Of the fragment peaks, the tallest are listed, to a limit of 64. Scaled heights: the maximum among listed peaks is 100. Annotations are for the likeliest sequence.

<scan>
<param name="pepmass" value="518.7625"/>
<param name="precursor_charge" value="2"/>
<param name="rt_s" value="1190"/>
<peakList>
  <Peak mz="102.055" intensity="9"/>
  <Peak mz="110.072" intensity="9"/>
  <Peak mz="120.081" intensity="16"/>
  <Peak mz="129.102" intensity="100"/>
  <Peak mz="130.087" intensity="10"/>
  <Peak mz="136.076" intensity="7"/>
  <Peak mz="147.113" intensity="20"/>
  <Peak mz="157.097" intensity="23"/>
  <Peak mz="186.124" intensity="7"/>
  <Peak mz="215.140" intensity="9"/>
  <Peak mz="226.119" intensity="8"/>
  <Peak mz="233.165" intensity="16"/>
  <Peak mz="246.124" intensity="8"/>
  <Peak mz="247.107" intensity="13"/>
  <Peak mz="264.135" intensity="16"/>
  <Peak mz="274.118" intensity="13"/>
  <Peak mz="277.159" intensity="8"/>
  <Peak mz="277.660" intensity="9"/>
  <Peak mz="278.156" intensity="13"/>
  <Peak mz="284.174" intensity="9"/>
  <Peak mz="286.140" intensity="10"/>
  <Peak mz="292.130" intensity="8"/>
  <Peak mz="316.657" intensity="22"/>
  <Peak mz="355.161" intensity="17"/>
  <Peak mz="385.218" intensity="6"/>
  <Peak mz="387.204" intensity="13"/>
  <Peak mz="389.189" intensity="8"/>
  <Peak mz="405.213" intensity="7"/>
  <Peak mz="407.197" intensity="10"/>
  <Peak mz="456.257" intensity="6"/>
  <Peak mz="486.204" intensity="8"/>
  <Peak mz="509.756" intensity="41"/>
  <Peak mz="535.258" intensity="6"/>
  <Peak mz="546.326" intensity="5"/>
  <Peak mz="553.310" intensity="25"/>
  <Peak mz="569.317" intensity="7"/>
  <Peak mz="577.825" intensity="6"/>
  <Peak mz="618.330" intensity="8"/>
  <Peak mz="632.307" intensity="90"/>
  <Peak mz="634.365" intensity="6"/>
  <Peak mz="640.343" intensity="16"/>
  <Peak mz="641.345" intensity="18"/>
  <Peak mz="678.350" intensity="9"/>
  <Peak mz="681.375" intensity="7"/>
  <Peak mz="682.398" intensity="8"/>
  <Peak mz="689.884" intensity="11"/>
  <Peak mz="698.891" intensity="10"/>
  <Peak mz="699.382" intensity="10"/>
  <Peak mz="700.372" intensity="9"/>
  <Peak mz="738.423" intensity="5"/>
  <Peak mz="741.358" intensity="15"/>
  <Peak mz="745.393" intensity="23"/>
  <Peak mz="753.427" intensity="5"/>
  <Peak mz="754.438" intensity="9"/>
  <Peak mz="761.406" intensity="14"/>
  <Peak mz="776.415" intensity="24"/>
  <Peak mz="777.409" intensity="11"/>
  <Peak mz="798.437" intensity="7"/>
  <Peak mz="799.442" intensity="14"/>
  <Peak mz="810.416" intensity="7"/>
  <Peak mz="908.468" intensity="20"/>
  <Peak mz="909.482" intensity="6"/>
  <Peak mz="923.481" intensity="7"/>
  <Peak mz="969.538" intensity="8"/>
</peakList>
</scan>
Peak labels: 147.113 y1 +K; 278.156 y2 +M; 407.197 y3 +E; 535.258 y4 +Q; 632.307 y5 +P; 316.657 y5^2; 745.393 y6 +L; 908.468 y7 +Y; 292.130 b2 +QY; 405.213 b3 +L; 129.102 y1-H2O; 130.087 y1-NH3; 389.189 y3-H2O; 274.118 b2-H2O; 387.204 b3-H2O; 741.358 b6-H2O; 264.135 a2; 509.756 precursor-H2O^2; 355.161 int. PQE; 486.204 int. PQEM; 102.055 imm E; 136.076 imm Y
Assignment: QYLPQEMK (firm)
Mods: none
Calculated monoisotopic mass: 1035.5059 Da
Precursor mass error: +4.4 ppm
Explained intensity: 52%
Cleavages seen: 7 of 7
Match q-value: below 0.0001
Organism: Cellulophaga lytica
Observed mass: 1035.510 Da
Order taken from the database: none
Another precursor seems to contribute: GVEIGKDVLSPATHK (3+, m/z 517.62): 157.097 b2; 284.174 y2; 286.140 b3; 385.218 y3; 456.257 y4; 553.310 y5; 640.343 y6; 753.427 y7; 798.437 b8

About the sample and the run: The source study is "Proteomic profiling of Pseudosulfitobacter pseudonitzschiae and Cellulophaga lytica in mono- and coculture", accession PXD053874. The study's record names Cellulophaga lytica and Pseudosulfitobacter pseudonitzschiae. The digestion used trypsin. Instrument = Orbitrap Exploris 480; fragmentation = HCD.